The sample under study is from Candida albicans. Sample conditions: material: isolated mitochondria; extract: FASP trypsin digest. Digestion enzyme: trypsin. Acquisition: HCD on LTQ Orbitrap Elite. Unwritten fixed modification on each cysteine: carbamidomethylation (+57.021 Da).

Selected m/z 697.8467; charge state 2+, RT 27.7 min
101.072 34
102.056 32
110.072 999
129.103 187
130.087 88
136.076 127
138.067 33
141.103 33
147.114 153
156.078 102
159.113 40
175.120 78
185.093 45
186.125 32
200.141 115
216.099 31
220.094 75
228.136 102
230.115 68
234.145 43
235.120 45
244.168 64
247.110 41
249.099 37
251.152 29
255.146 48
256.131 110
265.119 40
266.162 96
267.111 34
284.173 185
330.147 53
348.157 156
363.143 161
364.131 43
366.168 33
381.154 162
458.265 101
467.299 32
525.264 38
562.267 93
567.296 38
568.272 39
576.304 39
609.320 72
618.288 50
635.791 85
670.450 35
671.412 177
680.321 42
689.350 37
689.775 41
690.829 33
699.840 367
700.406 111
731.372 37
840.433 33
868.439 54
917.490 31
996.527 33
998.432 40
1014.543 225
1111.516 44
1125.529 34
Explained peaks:
147.114  y1 +K
284.173  y2 +H
917.490  y8
1014.543  y9 +P
576.304  y10++ +H
381.154  b3 +NEH
998.432  b9
1111.516  b10 +I
129.103  y1-H2O
130.087  y1-NH3
266.162  y2-H2O
996.527  y9-H2O
567.296  y10-H2O++
363.143  b3-H2O
364.131  b3-NH3
216.099  a2
618.288  int PSNTFA
102.056  imm. E
110.072  imm. H
Proposed peptides:
#1 NEHPSNTFAIHK (prob. 0.99)
Mods: none | Molecular formula: C61H91N19O19 | Calculated monoisotopic mass: 1393.6739 Da | Share of listed intensity explained: 46% | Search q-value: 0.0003 | Source protein: U3 small nucleolar RNA-associated protein 22 (UTP22, A0A1D8PGM4) | Protein's organism: Candida albicans | Neutral mass: 1393.679 Da | Residues the ladder does not order: N1-E2, S5-A9